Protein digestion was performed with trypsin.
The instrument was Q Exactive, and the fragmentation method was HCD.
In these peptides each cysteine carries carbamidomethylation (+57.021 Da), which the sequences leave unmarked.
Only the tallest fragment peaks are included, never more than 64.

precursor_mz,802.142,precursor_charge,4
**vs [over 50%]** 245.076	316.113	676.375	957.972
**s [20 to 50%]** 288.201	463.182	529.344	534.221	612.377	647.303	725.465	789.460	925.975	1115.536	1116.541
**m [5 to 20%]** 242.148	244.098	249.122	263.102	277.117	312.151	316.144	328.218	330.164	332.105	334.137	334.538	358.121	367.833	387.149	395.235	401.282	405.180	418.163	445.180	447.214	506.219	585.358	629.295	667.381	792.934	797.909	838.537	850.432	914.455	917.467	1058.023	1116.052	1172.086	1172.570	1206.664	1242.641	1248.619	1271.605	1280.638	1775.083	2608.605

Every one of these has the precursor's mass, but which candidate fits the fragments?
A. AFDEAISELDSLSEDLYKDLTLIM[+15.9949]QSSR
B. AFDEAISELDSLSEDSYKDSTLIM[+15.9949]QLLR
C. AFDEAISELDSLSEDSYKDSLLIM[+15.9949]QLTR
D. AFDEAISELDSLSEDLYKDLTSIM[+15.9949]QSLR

The answer is B. Number of matched b and y ions: 10 for A, 16 for B, 11 for C and 11 for D.

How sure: 0.99
Peaks accounted for:
int. QL 242.148
int. DE 245.076
int. FD 263.102
y2+ 288.201
int. ISE-H2O 312.151
int. DEA 316.113
int. TLI 328.218
int. ISE 330.164
int. SED 332.105
b3+ 334.137
y6++ 395.235
y3+ 401.282
b4+ 463.182
a5+ 506.219
y4+ 529.344
b5+ 534.221
y5-CH4SO+ 612.377
b6-H2O+ 629.295
b6+ 647.303
y11++ 667.381
y5+ 676.375
y6-CH4SO+ 725.465
y6+ 789.460
y15++ 914.455
y16-CH4SO++ 925.975
y16++ 957.972
y18++ 1058.023
y19++ 1115.536
y20++ 1172.086
y22-NH3++ 1271.605